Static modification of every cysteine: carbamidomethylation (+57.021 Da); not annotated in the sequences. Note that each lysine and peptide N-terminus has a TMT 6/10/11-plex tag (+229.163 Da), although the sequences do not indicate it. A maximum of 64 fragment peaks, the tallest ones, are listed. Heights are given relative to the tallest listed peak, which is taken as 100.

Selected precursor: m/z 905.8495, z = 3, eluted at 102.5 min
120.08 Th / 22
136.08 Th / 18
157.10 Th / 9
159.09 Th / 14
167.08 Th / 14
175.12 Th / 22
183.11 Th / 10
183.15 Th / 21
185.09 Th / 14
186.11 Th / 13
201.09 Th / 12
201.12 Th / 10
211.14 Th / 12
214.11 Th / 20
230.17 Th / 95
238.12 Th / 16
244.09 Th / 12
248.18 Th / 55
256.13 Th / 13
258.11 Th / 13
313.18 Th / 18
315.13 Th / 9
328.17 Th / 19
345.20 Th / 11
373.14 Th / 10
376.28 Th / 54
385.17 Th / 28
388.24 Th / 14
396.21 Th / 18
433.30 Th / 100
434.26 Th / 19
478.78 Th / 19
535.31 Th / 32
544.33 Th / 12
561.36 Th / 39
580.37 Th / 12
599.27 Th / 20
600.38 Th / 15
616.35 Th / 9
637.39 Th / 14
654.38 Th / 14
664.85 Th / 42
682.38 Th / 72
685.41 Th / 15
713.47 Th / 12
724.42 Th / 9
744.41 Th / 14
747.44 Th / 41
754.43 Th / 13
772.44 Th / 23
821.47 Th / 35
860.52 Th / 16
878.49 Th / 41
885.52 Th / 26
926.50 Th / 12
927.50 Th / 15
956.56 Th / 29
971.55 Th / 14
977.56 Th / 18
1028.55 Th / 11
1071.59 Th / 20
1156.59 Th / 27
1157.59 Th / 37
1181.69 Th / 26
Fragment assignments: y(1) (376.28), y(2) (433.30), y(3) (580.37), y(4) (637.39), y(5) (724.42), y(6) (821.47), y(7) (878.49), y(8) (977.56), b(1) (345.20), b(4) (685.41), b(5) (772.44), b(6) (885.52), b(7) (956.56), b(8) (1071.59), b(5)-H2O (754.43), a(3) (544.33), internal ADQ (315.13), internal DQE (373.14), imm. F (120.08), intact tag (230.17)
Suggested sequence: DLNLSLADQEALLIVGPSGFGK (prob. 0.99)
Calculated monoisotopic mass: 2714.5260 Da
Precursor mass error: +0.2 ppm
Explained intensity: 39%
Order taken from the database: L2-L4, Q9-I14
Likely co-fragmented peptide: ASFFPFTEPSAEVDVLWQGK, 3+, precursor 905.15. Ions: b(2) (388.24), b(3) (535.31), y(3) (561.36), b(4) (682.38), y(4) (747.44), y(5) (860.52), b(6) (926.50), b(8) (1156.59)

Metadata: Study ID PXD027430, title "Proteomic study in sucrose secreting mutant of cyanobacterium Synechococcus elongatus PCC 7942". The sample is from Synechococcus elongatus PCC 7942 = FACHB-805. The sample: strain: PCC 7942. Protease used: trypsin. MS instrument: Q Exactive HF.